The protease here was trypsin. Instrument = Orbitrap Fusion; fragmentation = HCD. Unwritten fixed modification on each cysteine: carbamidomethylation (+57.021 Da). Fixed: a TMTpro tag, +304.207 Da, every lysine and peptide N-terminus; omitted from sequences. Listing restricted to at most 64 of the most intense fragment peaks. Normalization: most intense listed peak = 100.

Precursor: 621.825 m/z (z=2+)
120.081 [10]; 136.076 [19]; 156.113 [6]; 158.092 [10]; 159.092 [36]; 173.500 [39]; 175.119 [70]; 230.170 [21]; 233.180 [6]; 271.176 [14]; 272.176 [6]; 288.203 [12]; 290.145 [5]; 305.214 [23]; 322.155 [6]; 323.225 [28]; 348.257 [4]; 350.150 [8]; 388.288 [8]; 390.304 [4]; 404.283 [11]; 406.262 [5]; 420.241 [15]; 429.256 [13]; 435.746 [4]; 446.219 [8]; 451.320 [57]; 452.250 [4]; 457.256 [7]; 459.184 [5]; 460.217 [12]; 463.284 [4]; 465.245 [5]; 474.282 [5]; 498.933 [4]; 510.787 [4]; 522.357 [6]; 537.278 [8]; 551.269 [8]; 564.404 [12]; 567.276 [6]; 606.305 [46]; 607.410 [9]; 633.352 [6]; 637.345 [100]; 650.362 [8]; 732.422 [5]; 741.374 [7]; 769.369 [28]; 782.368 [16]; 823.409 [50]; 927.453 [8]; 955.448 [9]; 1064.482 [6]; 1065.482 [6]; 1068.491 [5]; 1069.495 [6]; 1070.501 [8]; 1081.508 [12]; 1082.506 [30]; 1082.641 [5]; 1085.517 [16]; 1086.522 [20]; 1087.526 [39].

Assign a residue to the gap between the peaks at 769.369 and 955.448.
Gap: 186.079 | Match: tryptophan (W) | Residue mass: 186.079

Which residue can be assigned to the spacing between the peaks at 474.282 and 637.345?
The match is tyrosine (Y): gap 163.063, residue mass 163.063.

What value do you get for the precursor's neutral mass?
1241.635 Da, obtained as 2 × (m/z − 1.00728).

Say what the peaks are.
* 136.076 = Y immonium
* 158.092 = y_1-17
* 159.092 = W immonium
* 175.119 = y_1
* 271.176 = y_2-17
* 288.203 = y_2
* 305.214 = whole tag
* 322.155 = int YW-28
* 350.150 = int YW
* 420.241 = b_1
* 457.256 = y_3-17
* 463.284 = a_2
* 474.282 = y_3
* 606.305 = b_3
* 637.345 = y_4
* 741.374 = a_4
* 769.369 = b_4
* 823.409 = y_6
* 927.453 = a_5
* 955.448 = b_5

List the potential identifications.
DADYWLR - 0.98

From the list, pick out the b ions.
b1, b3, b4 and b5.